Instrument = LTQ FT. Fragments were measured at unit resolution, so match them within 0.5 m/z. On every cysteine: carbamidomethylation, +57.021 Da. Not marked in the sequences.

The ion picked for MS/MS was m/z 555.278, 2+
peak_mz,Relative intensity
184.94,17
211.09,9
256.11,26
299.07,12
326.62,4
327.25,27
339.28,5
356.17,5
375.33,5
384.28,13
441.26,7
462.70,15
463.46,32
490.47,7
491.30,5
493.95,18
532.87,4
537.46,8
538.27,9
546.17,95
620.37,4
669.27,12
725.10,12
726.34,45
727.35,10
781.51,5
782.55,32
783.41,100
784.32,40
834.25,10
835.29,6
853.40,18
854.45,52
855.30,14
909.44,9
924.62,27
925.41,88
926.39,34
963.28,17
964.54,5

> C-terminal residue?
K = lysine.

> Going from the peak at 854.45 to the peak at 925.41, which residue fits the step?
Here the gap is 70.96, a match for alanine (A) with its residue mass of 71.04.

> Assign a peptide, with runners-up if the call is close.
ALAAGGYDVEK[+15.9949] 0.98

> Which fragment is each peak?
y5 (669.27) | y6 (726.34) | y7 (783.41) | y8 (854.45) | y9 (925.41) | y9^2 (463.46) | b3 (256.11) | b4 (327.25) | b5 (384.28) | b6 (441.26) | a5 (356.17) | parent-18^2 (546.17) | y6 isotope (727.35) | y7 isotope (784.32) | y8 isotope (855.30) | y9 isotope (926.39)

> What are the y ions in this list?
y5, y6, y7, y8 and y9.